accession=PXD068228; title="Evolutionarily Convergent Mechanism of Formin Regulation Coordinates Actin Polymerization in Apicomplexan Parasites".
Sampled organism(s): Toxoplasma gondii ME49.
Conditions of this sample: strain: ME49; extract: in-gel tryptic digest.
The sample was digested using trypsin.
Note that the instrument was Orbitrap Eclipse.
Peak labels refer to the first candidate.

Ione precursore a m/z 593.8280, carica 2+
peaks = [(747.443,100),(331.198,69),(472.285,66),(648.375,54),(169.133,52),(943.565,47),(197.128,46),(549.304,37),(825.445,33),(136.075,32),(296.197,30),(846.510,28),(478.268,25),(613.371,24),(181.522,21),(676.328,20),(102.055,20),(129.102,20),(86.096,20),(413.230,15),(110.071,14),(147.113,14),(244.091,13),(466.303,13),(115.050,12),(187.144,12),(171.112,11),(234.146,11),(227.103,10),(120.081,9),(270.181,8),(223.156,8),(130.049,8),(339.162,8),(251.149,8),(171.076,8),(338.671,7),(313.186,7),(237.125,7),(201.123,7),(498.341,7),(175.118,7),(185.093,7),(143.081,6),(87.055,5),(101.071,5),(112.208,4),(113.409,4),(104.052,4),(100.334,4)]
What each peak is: y(1) +K at 147.113, y(2) +S at 234.146, y(3) +P at 331.198, y(4) +F at 478.268, y(5) +A at 549.304, y(6) +V at 648.375, y(7) +V at 747.443, y(8) +V at 846.510, y(9) +P at 943.565, y(9) 2+ at 472.285, b(2) +GG at 115.050, b(3) +E at 244.091, y(1)-H2O at 129.102, y(3)-H2O at 313.186, a(2) at 87.055, int. PV-CO at 169.133, int. VA at 171.112, int. PS at 185.093, int. PV at 197.128, int. EP at 227.103, int. VVA at 270.181, int. PVV at 296.197, int. PVVVA at 466.303, int. PVVVAF at 613.371, Imm-E at 102.055, Imm-F at 120.081
Suggested sequence: GGEPVVVAFPSK
Chance of being right: 0.99
Share of listed intensity explained: 73%
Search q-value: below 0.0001
From protein: Alpha-glucan water dikinase 1, putative (TGME49_214260, S8G4I1)
Location: 1604-1615
Organism: Toxoplasma gondii
Order not fixed by the main ion series: none